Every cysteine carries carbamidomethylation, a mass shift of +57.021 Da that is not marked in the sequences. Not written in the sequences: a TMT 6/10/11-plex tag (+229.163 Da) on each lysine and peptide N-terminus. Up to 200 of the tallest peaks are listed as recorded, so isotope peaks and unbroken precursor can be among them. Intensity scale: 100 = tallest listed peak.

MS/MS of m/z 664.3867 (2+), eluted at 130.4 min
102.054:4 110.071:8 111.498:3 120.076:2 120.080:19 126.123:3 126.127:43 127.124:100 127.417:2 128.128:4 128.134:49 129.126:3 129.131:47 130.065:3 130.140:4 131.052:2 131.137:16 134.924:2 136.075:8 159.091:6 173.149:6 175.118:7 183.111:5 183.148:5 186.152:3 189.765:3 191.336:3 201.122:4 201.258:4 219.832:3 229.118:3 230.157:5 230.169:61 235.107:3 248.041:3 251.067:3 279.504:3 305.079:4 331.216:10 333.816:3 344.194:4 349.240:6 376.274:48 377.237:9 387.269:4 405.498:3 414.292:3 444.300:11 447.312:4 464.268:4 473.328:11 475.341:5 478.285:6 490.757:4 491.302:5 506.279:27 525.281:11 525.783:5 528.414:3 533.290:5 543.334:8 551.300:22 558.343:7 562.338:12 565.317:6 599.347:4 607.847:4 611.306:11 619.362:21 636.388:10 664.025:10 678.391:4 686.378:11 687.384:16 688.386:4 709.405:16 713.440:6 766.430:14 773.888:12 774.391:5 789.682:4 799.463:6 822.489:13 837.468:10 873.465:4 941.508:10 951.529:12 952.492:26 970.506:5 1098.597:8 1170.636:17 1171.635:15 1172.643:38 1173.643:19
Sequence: FELFADK
Match probability: 0.99
PTMs: only the fixed ones; Precursor mass error: -0.1 ppm; Measured neutral mass: 1326.759 Da; Order not fixed by the main ion series: none
Marked peaks: 376.274 [y1], 491.302 [y2], 562.338 [y3], 709.405 [y4], 822.489 [y5], 951.529 [y6], 377.237 [b1], 506.279 [b2], 619.362 [b3], 766.430 [b4], 837.468 [b5], 952.492 [b6], 349.240 [a1], 478.285 [a2], 102.054 [Imm-E], 120.080 [Imm-F], 230.169 [whole tag], 126.123 [reporter], 126.127 [reporter], 127.124 [reporter], 128.128 [reporter], 128.134 [reporter], 129.126 [reporter], 129.131 [reporter], 130.140 [reporter], 131.137 [reporter]

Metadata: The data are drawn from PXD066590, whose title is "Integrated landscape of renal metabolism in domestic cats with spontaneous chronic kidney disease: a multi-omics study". Taxonomy: Felis catus. Sample details: material: kidney cortex. The peptides come from proteins digested with trypsin. Which instrument? Orbitrap Fusion Lumos.